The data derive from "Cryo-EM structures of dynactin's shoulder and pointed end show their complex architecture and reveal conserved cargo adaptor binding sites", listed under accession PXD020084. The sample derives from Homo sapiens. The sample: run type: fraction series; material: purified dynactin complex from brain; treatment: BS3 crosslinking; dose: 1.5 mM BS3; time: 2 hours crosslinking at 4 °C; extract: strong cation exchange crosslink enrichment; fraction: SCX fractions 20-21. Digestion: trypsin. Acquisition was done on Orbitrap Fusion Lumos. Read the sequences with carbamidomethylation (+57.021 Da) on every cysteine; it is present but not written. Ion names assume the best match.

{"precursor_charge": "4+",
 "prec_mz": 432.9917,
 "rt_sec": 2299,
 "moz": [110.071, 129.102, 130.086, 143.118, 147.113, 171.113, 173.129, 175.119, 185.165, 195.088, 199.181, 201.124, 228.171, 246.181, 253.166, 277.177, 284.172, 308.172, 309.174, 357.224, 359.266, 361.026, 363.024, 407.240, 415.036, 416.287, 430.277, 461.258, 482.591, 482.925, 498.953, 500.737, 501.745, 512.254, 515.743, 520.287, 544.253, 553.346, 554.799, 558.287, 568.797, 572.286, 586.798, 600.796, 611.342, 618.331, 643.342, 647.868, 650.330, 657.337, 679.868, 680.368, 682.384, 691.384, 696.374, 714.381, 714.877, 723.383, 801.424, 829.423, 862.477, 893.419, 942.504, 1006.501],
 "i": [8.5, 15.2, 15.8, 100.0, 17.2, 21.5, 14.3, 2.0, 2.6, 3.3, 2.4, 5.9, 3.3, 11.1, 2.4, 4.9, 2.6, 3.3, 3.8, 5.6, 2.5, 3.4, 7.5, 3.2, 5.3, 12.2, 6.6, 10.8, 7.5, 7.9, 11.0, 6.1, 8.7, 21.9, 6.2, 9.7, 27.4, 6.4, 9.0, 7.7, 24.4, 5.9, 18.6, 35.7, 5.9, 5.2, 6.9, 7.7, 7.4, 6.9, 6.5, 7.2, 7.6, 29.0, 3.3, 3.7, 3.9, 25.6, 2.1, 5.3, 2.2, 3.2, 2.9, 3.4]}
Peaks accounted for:
| m/z | ion |
|---|---|
| 147.113 | y1 +K |
| 246.181 | y2 +V |
| 359.266 | y3 +I |
| 416.287 | y4 +G |
| 553.346 | y5 +H |
| 277.177 | y5++ |
| 682.384 | y6 +E |
| 829.423 | y7 +M(+15.99) |
| 679.868 | y11++ |
| 723.383 | y12++ +S |
| 482.591 | y12+++ |
| 520.287 | y13+++ +L |
| 171.113 | b2 +GL |
| 657.337 | b11++ |
| 129.102 | y1-H2O |
| 130.086 | y1-NH3 |
| 228.171 | y2-H2O |
| 862.477 | y8-CH4SO |
| 647.868 | y11-CH4SO++ |
| 691.384 | y12-CH4SO++ |
| 714.381 | y12-H2O++ |
| 143.118 | a2 |
| 173.129 | internal-LS-CO |
| 195.088 | internal-HG |
| 201.124 | internal-LS |
| 308.172 | internal-HGI |
| 357.224 | internal-SIR |
| 407.240 | internal-HGIV |
| 110.071 | Imm-H |
| 482.925 | y12+++ 13C |
| 680.368 | y11++ 13C |
| 714.877 | y12-H2O++ 13C |
Top hit: GLLSIRYPM(+15.99)EHGIVK - very strong, 99%
Formula: C78H129N21O21S; Precursor error: -0.9 ppm; Share of listed intensity explained: 59%; Bond coverage: 10 of 14; Stretches of unproven order: G1-L2, I5-P8